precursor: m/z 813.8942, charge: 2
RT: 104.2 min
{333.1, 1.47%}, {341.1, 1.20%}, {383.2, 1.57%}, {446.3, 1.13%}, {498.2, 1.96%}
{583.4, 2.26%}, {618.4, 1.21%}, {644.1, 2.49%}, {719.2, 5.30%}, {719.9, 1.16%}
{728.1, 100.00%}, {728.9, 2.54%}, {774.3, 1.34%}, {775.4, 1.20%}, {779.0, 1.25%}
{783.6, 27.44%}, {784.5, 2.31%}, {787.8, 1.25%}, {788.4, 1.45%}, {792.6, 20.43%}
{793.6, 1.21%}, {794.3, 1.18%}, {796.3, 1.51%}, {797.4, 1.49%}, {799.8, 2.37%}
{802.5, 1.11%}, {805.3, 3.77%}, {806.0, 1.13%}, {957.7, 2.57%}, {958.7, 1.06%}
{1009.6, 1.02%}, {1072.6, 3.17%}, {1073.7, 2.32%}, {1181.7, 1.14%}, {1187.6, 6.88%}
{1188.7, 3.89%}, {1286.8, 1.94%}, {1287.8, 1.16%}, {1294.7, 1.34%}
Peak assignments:
583.4	y5
957.7	y8 +FNL
1072.6	y9 +D
1187.6	y10 +D
644.1	y11++ +V
728.1	y13++ +PA
792.6	y7-H2O
719.2	y13-H2O++
793.6	y7-H2O iso1
958.7	y8 iso1
1073.7	y9 iso1
1188.7	y10 iso1
Putative IDs:
  [+43.0058]-EPAVDDFNLHIADK: fairly confident
Chemical formula: C71H107N19O25
Calculated mass: 1625.7686 Da
Backbone bonds with an ion: 6 of 13
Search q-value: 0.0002
Taxon: Bacillus subtilis

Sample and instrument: Origin (species): Bacillus subtilis subsp. subtilis str. 168. Sample conditions: strain: 168 trp+; material: cells; extract: Lys-C digest; method: LTQ Orbitrap Elite, CID. Fragmentation was carried out by CID. MS2 resolution: low (0.5 m/z tolerance).